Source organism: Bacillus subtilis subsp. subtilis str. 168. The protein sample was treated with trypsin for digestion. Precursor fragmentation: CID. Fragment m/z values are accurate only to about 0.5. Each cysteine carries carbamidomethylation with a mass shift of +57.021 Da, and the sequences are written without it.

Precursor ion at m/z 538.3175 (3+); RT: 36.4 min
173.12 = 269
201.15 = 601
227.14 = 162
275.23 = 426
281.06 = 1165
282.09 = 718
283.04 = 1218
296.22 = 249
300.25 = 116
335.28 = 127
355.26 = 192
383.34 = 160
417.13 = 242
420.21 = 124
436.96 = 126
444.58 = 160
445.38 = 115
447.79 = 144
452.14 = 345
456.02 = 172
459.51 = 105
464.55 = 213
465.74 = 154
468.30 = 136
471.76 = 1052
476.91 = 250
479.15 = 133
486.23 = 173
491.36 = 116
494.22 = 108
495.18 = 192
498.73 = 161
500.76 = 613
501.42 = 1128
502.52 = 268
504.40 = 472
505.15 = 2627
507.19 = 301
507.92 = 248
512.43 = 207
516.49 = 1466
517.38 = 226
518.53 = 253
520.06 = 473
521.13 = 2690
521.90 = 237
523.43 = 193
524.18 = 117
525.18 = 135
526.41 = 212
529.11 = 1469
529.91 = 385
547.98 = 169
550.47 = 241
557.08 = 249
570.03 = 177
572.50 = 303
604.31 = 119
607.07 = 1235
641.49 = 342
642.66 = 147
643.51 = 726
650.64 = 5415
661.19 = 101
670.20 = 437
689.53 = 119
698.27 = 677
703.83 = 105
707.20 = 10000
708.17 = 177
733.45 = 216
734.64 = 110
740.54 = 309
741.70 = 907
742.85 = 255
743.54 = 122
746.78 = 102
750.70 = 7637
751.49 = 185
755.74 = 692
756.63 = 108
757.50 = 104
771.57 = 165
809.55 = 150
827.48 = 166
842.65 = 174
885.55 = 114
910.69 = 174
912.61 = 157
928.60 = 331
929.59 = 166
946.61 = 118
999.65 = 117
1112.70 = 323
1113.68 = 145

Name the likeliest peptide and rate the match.
ISLSIRATQAAPEKK (prob. 99%)

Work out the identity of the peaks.
173.12 a2, 201.15 b2, 275.23 y2, 296.22 b3-H2O, 471.76 y13^3+, 501.42 y4, 502.52 y4 isotope, 521.13 b10^2+, 550.47 y10^2+, 557.08 b11^2+, 572.50 y5, 607.07 y11^2+, 643.51 y6, 650.64 y12^2+, 707.20 y13^2+, 741.70 b7 or y14-H2O^2+, 750.70 y14^2+, 1112.70 b11, 1113.68 b11 isotope